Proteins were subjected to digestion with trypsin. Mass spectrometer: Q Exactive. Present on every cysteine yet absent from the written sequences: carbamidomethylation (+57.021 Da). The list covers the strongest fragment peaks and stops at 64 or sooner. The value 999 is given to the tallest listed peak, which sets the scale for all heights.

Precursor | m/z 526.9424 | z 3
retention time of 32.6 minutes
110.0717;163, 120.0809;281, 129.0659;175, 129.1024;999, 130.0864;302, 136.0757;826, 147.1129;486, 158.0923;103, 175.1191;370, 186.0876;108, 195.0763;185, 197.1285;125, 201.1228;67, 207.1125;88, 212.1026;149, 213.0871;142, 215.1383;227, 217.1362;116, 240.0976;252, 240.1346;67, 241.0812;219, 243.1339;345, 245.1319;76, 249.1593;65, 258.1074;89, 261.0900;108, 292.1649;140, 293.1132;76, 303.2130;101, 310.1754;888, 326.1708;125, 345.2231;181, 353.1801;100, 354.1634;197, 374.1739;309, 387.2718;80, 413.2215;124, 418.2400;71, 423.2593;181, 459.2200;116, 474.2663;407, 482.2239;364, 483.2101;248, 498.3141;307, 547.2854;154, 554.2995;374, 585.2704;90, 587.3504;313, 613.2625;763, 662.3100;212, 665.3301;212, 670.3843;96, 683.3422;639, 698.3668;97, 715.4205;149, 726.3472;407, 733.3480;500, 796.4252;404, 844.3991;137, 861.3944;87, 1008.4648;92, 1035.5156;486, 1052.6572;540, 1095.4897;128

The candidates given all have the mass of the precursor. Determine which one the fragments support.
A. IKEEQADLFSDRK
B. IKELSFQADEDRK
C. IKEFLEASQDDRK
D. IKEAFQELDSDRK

B; IKELSFQADEDRK. The number of matched b and y ions is 3 for A, 9 for B, 3 for C and 3 for D.

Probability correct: 98%
Peaks accounted for: {"120.0809": "immonium F", "129.1024": "y1-H2O", "130.0864": "y1-NH3", "147.1129": "y1", "303.2130": "y2", "418.2400": "y3", "547.2854": "y4", "662.3100": "y5", "733.3480": "y6", "861.3944": "y7", "1008.4648": "y8", "1095.4897": "y9"}